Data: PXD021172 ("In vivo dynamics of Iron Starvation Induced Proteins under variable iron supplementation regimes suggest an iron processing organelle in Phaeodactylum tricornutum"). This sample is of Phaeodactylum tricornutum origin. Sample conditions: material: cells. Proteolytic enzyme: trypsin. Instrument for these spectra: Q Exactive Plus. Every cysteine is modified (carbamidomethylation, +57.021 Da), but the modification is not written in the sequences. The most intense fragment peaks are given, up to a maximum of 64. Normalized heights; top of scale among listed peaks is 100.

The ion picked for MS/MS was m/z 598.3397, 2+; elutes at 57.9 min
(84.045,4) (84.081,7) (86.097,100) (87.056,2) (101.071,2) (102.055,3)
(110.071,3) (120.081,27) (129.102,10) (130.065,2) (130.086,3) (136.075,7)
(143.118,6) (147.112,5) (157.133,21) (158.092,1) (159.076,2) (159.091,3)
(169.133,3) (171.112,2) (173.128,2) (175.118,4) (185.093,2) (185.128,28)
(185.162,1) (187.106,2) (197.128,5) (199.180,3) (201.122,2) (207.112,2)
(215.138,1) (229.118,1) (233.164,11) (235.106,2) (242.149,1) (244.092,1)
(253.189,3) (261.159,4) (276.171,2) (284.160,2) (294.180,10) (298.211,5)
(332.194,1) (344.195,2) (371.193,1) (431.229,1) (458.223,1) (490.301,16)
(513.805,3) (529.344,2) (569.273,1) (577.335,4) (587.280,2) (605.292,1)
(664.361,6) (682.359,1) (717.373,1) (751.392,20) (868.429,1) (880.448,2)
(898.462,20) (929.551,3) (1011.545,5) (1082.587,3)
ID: LAIFSSSPVFK
How sure: secure
Elemental formula: C58H90N12O15 | Species: Phaeodactylum tricornutum | Order not shown by the fragments: P8-V9
Annotated peaks: Imm-K-NH3 = 84.081 | Imm-L/I = 86.097 | Imm-F = 120.081 | y1-H2O = 129.102 | y1-NH3 = 130.086 | y1 = 147.112 | a2 = 157.133 | PV-CO internal = 169.133 | SP internal = 185.093 | b2 = 185.128 | PV internal = 197.128 | FS-CO internal = 207.112 | IF-CO internal = 233.164 | FS internal = 235.106 | IF internal = 261.159 | y2-H2O = 276.171 | SPV internal = 284.160 | y2 = 294.180 | b3 = 298.211 | AIF internal = 332.194 | PVF internal = 344.195 | SSPV internal = 371.193 | SPVF internal = 431.229 | y4 = 490.301 | y5 = 577.335 | y6 = 664.361 | y7 = 751.392 | y8-H2O = 880.448 | y8 = 898.462 | y9 = 1011.545 | y10 = 1082.587